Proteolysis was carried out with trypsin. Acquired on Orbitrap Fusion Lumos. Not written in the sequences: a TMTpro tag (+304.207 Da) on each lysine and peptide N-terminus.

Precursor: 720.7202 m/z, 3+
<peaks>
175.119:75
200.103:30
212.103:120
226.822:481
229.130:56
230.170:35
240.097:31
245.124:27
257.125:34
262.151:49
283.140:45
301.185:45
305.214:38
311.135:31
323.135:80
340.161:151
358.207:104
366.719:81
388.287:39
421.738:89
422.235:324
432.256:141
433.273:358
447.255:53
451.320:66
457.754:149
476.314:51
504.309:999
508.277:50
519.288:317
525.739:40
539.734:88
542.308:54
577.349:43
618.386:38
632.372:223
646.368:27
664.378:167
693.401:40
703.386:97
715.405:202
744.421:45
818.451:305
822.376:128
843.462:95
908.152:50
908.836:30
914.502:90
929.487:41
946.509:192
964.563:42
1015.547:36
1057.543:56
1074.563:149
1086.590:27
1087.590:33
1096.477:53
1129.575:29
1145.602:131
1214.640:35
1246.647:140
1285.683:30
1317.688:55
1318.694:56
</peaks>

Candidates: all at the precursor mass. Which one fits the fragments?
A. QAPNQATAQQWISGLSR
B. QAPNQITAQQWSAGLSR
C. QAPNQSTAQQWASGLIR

Option A. Matched b and y ions by option: 19 for A, 8 for B and 6 for C.

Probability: 0.99
Peak annotations: 175.119 = y1 | 200.103 = int. QA | 212.103 = int. PN | 229.130 = int. QQ-CO | 245.124 = y2-NH3 | 257.125 = int. QQ | 262.151 = y2 | 283.140 = int. APN | 305.214 = intact tag | 340.161 = int. PNQ | 358.207 = y3-NH3 | 432.256 = y4 | 433.273 = b1 | 476.314 = a2 | 504.309 = b2 | 519.288 = y5 | 632.372 = y6 | 715.405 = b4 | 818.451 = y7 | 843.462 = b5 | 914.502 = b6 | 929.487 = y8-NH3 | 946.509 = y8 | 1015.547 = b7 | 1057.543 = y9-NH3 | 1074.563 = y9 | 1086.590 = b8 | 1087.590 = b8 isotope | 1145.602 = y10 | 1214.640 = b9 | 1246.647 = y11 | 1317.688 = y12 | 1318.694 = y12 isotope